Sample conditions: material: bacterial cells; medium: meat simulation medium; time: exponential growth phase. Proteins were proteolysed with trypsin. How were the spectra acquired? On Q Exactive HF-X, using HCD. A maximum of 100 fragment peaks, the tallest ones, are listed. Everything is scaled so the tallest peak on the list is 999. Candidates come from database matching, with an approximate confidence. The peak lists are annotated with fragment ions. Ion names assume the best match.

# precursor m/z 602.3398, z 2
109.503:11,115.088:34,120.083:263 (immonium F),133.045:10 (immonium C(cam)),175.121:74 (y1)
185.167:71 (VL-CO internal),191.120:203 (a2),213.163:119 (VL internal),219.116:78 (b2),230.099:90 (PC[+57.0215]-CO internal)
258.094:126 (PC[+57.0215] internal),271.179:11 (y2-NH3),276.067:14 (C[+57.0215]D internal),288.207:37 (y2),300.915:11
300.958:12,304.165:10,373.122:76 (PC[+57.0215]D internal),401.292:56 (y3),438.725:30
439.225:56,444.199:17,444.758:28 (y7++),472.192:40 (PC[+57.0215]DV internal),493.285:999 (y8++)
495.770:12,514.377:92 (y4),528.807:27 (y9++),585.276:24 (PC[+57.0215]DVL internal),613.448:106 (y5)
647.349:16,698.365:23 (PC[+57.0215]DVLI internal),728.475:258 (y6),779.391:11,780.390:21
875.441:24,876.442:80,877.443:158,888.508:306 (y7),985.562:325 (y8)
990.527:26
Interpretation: FAPC[+57.0215]DVLIIR
Estimated confidence: 99%
PTMs: carbamidomethylation on C4
Calculated mass: 1202.6482 Da
Intensity explained: 87%
Cleavages seen: 9 of 9
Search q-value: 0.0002
Source protein: Universal stress protein (RAK27_15665, A0AAW9JWV2)
Measured neutral mass: 1202.665 Da